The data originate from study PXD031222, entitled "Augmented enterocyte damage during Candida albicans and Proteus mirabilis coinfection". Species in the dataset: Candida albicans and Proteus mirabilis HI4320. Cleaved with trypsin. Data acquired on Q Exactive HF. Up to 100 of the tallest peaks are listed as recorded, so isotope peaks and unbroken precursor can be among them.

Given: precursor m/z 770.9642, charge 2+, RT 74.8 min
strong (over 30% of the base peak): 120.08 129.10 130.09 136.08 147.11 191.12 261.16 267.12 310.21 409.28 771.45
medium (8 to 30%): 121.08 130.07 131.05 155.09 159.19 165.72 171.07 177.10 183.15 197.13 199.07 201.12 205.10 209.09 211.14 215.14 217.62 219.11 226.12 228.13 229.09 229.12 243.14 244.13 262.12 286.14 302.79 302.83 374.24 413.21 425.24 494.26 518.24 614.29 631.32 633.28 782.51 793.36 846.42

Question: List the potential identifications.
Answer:
- AFANNLKPIVVINK (0.99)

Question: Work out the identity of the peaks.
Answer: 147.11: y1, 261.16: y2, 374.24: y3, 782.51: y7, 219.11: b2, 518.24: b5, 631.32: b6, 129.10: y1-H2O, 130.09: y1-NH3, 244.13: y2-NH3, 614.29: b6-NH3, 191.12: a2, 310.21: int(PIV), 409.28: int(PIVV), 413.21: int(ANNL), 120.08: F immonium, 121.08: F immonium isotope